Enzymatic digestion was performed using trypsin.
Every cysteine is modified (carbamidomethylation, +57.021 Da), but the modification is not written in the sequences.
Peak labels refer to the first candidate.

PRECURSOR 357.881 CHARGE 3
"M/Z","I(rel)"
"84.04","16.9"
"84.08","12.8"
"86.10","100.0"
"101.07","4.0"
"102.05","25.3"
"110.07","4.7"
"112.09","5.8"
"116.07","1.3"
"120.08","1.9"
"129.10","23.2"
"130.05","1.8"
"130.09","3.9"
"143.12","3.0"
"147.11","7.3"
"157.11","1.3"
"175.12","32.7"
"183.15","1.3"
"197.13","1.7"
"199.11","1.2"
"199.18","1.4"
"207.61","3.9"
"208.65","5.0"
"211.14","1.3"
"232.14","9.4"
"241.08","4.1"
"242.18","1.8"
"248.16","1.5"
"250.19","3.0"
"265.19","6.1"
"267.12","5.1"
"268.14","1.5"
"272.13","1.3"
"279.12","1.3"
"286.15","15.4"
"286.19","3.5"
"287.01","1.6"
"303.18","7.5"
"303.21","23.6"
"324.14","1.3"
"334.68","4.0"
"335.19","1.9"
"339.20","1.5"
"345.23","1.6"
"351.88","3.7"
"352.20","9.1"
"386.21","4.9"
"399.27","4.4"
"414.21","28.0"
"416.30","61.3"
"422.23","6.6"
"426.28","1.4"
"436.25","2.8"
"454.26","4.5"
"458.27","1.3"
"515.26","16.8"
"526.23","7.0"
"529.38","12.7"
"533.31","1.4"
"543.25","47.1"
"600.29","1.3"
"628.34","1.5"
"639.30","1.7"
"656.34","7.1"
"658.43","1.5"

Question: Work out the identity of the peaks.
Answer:
175.12	y1 +R
303.21	y2 +K
416.30	y3 +L
208.65	y3^2
529.38	y4 +I
265.19	y4^2
658.43	y5 +E
458.27	y7^2 +EQ
286.15	b2 +RE
414.21	b3 +Q
207.61	b3^2
543.25	b4 +E
272.13	b4^2
656.34	b5 +I
157.11	y1-H2O
286.19	y2-NH3
399.27	y3-NH3
268.14	b2-H2O
526.23	b4-NH3
639.30	b5-NH3
386.21	a3
515.26	a4
628.34	a5
351.88	p-H2O^3
352.20	p-NH3^3
242.18	internal LK
84.04	E-H2O immonium
84.08	K-NH3 immonium
86.10	L/I immonium
101.07	Q immonium
102.05	E immonium
112.09	R-NH3 immonium

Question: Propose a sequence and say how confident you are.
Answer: REQEILKR (99%)

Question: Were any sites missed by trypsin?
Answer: The missed-cleavage count is 2, with no cut after R1 and K7.

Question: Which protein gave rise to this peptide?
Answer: chorismate mutase (EGV97_08580, A0A083YCT2, Helicobacter pylori), residues 55 to 62; the same sequence is also encoded elsewhere (other genes: 14).

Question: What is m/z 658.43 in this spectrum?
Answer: Peak at m/z 658.43, assigned y5: the last 5 residues (EILKR), charge 1+.